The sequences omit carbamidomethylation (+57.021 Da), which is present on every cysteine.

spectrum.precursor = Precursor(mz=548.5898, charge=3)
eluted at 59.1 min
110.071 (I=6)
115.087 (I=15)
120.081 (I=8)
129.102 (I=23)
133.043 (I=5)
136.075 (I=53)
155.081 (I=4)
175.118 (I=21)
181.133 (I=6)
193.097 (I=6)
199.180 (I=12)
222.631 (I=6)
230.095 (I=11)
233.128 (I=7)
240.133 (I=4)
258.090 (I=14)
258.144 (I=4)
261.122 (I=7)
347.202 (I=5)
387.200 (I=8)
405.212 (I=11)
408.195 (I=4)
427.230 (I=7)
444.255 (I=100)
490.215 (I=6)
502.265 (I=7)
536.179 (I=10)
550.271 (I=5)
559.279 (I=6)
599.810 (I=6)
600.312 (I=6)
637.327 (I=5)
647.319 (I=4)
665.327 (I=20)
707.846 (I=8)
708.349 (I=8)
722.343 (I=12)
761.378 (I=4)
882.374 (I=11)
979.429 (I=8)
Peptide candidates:
1) KEFPYPCYDPATR | secure
Molecular formula: C75H106N18O22S | Mass error: +1.6 ppm | Intensity explained: 75% | Bond coverage: 10 of 12 | Source protein: Granzyme A (GZMA, P12544) | Location: 99-111 | Species: Homo sapiens | Precursor neutral mass: 1642.748 Da
Matched peaks: 120.081 -> imm(F), 133.043 -> imm(C(cam)), 136.075 -> imm(Y), 175.118 -> y1, 222.631 -> y4 2+, 230.095 -> int(PC-CO), 233.128 -> int(PY-CO), 240.133 -> b2-H2O, 258.090 -> int(PC), 258.144 -> b2, 261.122 -> int(PY), 347.202 -> y3, 387.200 -> b3-H2O, 405.212 -> b3, 427.230 -> y4-NH3, 444.255 -> y4, 490.215 -> y8 2+, 502.265 -> b4, 536.179 -> int(PCYD), 559.279 -> y5, 647.319 -> b5-H2O, 665.327 -> b5, 722.343 -> y6, 882.374 -> y7, 979.429 -> y8

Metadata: The sample under study is from Homo sapiens. Conditions of this sample: material: peripheral blood mononuclear cells; treatment: inflammatory stimulation; extract: nuclear proteins; method: Q Exactive LC-MS/MS. enzyme=trypsin. Tandem mass spectra were obtained by HCD.